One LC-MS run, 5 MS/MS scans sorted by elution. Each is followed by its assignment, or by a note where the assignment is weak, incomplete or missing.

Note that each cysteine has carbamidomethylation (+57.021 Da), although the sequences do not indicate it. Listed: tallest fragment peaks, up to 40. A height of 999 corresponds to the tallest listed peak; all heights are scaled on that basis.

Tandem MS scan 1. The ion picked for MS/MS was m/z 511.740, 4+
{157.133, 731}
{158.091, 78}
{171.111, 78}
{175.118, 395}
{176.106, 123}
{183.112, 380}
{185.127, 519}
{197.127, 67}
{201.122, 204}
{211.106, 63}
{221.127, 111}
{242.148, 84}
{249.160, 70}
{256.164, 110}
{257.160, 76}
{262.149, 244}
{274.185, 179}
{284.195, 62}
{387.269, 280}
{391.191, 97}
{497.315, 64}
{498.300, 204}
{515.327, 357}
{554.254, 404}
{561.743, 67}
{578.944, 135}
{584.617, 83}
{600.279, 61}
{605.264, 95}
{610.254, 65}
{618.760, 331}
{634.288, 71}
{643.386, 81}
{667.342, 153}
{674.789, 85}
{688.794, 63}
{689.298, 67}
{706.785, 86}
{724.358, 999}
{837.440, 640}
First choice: EVELKNPYENM[+15.9949]GAQLVR with a calcium ion in place of two protons (+37.947 Da); the site is not settled (confidence 0.40)
Peak labels: 175.118 y1, 515.327 y4, 618.760 b10-H2O^2, 387.269 y3, 201.122 a2, 498.300 y4-NH3, 274.185 y2, 643.386 y6, 158.091 y1-NH3, 257.160 y2-NH3, 561.743 b9-H2O^2, 497.315 y4-H2O, 211.106 b2-H2O

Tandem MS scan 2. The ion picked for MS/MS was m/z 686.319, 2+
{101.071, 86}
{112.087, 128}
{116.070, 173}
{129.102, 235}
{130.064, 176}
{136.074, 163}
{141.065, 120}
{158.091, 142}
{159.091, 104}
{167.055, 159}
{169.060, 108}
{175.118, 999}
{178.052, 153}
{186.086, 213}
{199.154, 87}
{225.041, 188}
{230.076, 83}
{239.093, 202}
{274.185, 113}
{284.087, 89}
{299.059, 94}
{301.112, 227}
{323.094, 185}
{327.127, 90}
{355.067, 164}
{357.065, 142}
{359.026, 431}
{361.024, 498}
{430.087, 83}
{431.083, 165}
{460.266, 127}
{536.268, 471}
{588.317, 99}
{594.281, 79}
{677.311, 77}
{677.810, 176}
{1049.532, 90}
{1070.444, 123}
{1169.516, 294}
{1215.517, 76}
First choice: ANDAYVQQWVR with a sodium ion in place of a proton (+21.982 Da); the site is not settled (confidence 0.90)
Peak labels: 175.118 y1, 1169.516 y9-NH3, 186.086 b2, 323.094 b3, 677.810 precursor-NH3^2, 136.074 imm. Y, 158.091 a2, 112.087 imm. R-NH3, 460.266 y3, 274.185 y2, 169.060 b2-NH3, 159.091 imm. W, 588.317 y4, 101.071 imm. Q, 677.311 precursor-H2O^2

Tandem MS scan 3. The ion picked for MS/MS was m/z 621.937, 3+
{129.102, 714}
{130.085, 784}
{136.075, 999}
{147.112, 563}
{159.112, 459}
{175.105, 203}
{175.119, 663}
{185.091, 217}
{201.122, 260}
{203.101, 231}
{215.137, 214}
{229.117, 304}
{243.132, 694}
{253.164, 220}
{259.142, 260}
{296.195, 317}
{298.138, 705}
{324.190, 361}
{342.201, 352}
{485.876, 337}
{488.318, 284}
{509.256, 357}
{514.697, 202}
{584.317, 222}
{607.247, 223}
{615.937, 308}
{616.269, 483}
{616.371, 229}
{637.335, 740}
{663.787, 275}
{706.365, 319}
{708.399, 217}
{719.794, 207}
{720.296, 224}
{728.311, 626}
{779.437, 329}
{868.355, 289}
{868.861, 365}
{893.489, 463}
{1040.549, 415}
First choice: LREQGYAPEMIEMMK plus a calcium ion in place of two protons (+37.947 Da), site not determined (confidence 0.40)
Peak labels: 136.075 imm. Y, 130.085 y1-NH3, 129.102 y1-H2O, 728.311 b12^2, 147.112 y1, 616.269 precursor-NH3^3, 615.937 precursor-H2O^3, 663.787 b11^2, 720.296 b12-NH3^2+i, 607.247 b10^2, 584.317 b5, 253.164 b2-NH3, 719.794 b12-NH3^2, 514.697 y8-H2O^2

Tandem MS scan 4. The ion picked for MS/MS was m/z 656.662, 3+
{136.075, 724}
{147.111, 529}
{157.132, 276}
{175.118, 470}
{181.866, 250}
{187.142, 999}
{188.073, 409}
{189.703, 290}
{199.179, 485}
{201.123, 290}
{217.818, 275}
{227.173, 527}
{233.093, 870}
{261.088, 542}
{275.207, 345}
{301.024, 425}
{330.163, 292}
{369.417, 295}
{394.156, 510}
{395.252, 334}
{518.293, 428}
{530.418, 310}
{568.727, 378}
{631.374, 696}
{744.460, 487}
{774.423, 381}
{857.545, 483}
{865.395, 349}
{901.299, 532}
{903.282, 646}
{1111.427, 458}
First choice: MECSLEEPLILINEKK + a sodium ion in place of a proton (+21.982 Da) (site open) (confidence 0.90)
Peak labels: 233.093 a2, 631.374 y5, 261.088 b2, 901.299 b7, 147.111 y1, 227.173 int. LI, 394.156 int. LE[+21.9819]E, 744.460 y6, 199.179 int. LI-CO, 857.545 y7, 1111.427 b9, 518.293 y4, 774.423 y13^2, 275.207 y2, 201.123 int. SL

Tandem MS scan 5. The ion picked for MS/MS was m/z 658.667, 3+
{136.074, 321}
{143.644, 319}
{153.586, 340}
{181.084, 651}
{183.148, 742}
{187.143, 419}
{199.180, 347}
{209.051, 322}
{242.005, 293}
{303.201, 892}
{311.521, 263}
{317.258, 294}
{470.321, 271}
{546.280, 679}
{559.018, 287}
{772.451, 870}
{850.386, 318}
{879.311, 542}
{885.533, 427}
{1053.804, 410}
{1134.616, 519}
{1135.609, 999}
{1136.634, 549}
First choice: MECSLEEPLILINEK[+27.9949]K (confidence 0.35)
Peak labels: 303.201 y2, 772.451 y6, 546.280 y4, 879.311 b7, 885.533 y7

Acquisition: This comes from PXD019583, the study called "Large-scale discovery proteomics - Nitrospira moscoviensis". Taxonomy: Nitrospira moscoviensis. Sample conditions: run type: fraction series; strain: M-1; genome: NZ_CP011801.1; material: cells; medium: NOB mineral salts medium with nitrite; setting: membrane bioreactor, steady state; extract: soluble protein fraction, high pH reversed-phase fractionated; fraction: high pH fraction 4. Digestion of the proteins employed trypsin. For these measurements the instrument was Q Exactive.